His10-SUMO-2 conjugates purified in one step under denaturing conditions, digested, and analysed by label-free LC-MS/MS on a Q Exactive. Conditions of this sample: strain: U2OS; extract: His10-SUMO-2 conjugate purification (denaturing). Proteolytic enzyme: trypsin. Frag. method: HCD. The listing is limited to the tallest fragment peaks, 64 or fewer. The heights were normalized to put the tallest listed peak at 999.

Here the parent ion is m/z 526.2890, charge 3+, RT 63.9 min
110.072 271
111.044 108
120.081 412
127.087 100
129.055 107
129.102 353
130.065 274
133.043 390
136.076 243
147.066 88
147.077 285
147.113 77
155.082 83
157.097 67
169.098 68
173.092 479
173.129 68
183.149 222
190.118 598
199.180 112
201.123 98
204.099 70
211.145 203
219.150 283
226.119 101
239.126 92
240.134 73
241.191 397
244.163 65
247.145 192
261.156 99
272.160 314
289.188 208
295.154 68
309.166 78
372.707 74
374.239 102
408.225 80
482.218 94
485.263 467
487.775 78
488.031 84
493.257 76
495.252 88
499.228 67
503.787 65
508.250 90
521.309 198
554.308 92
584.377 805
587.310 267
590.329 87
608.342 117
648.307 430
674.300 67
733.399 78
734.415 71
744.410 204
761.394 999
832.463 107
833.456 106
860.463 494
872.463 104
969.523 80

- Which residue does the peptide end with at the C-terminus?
  Lysine (K)

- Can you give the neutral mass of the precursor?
  Applying (m/z − 1.00728) × 3 yields 1575.845 Da.

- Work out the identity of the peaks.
  147.113 y(1) +K; 261.156 y(3) +GG; 374.239 y(4) +L; 244.163 y(5)++ +L; 584.377 y(6) +P; 744.410 y(7) +C(cam); 372.707 y(7)++; 408.225 y(8)++ +A; 872.463 y(9) +G; 969.523 y(10) +P; 485.263 y(10)++; 211.145 b(2) +LP; 521.309 b(6); 608.342 b(7) +S; 833.456 b(10) +PGA; 129.102 y(1)-H2O; 590.329 b(7)-H2O; 183.149 a(2); 226.119 int. PGA; 240.134 int. PAA; 495.252 int. PPAAAS; 133.043 immonium C(cam)

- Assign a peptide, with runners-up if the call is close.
    LPPAAASPGAC(cam)PLLGGK, probability 0.99

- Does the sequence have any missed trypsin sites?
  No, none.

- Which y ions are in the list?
  y1, y3, y4, y5, y6, y7, y8, y9 and y10.

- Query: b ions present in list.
  b2, b6, b7 and b10.

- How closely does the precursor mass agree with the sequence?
  Calculation gives m/z 526.2887, hence an error of +0.6 ppm.